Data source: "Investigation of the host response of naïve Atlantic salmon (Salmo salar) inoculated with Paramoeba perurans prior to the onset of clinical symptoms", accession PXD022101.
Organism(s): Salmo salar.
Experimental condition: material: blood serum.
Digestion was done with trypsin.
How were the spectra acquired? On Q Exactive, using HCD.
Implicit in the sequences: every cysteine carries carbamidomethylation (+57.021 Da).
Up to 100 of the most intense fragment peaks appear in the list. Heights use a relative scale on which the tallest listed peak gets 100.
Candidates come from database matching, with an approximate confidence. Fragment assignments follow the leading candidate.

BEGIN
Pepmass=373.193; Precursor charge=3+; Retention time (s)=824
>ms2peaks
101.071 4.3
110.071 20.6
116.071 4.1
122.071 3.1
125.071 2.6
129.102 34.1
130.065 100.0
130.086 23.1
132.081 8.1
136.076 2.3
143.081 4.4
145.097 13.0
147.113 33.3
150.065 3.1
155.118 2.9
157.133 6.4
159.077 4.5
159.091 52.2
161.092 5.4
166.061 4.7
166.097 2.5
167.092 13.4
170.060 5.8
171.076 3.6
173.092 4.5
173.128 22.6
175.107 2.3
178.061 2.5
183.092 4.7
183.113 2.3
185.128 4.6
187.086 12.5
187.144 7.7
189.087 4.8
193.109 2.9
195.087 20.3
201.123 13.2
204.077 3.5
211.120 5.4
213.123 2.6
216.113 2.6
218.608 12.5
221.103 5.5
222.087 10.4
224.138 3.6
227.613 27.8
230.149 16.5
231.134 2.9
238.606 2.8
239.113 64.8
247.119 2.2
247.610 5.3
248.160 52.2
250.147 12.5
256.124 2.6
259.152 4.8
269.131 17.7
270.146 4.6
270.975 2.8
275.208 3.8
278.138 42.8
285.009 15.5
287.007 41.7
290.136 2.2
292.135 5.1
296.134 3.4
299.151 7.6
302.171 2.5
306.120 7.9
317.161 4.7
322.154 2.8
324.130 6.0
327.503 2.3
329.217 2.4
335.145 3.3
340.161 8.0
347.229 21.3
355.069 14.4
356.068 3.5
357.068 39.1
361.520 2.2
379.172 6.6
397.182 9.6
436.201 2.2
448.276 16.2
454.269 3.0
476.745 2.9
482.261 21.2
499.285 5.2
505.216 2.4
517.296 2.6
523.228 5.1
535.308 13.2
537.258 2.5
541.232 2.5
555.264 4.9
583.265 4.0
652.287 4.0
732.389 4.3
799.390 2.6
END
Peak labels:
mz,ion
110.071,imm. H
116.071,y_2-NH3^2
129.102,y_1-H2O
130.086,y_1-NH3
147.113,y_1
159.091,imm. W
211.120,a_2
221.103,b_2-H2O
230.149,y_2-H2O
231.134,y_2-NH3
239.113,b_2
248.160,y_2
259.152,y_5-H2O^2
292.135,b_5^2
296.134,int HTG
302.171,int TVT
322.154,b_3-H2O
329.217,y_3-H2O
340.161,b_3
347.229,y_3
379.172,b_4-H2O
397.182,b_4
448.276,y_4
517.296,y_5-H2O
535.308,y_5
555.264,a_5
583.265,b_5
652.287,b_6-H2O
Match: THTGWSTVTK
P(correct): 99%
Modified residues: none
Monoisotopic mass: 1116.5564 Da
Bonds covered: 8 of 9
Neutral mass: 1116.557 Da